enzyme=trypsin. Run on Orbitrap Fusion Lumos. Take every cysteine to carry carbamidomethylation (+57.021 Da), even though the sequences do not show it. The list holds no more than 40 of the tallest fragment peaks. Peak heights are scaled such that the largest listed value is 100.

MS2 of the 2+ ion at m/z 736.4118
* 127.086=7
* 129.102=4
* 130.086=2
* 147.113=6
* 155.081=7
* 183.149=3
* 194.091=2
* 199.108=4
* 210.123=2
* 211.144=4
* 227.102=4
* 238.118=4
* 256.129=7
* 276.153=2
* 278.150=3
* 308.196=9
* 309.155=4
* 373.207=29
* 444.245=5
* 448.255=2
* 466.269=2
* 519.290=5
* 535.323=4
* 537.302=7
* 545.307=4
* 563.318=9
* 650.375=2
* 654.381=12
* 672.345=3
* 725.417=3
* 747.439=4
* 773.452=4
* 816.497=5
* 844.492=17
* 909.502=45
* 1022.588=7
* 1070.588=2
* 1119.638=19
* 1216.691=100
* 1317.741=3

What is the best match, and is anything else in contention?
1) GPTPPLPSAPLAPEK, probability 99%

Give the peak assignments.
127.086: a2
129.102: y1-H2O
130.086: y1-NH3
147.113: y1
155.081: b2
183.149: internal-PL-CO
199.108: internal-PT
211.144: internal-PL
227.102: internal-PE
238.118: b3-H2O
256.129: b3
276.153: y2
308.196: internal-PPL
373.207: y3
444.245: y4
466.269: internal-PLPSA
535.323: a6
537.302: internal-PSAPLA
545.307: b6-H2O
563.318: b6
654.381: y6
725.417: y7
909.502: y9
1022.588: y10
1119.638: y11
1216.691: y12
1317.741: y13

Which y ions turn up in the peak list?
y1, y2, y3, y4, y6, y7, y9, y10, y11, y12 and y13.

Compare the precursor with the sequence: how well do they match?
+0.6 ppm, based on a calculated m/z of 736.4114.

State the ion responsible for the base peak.
The ion observed at m/z 1216.691 is y12. It represents the last 12 residues (PPLPSAPLAPEK), charge 1+.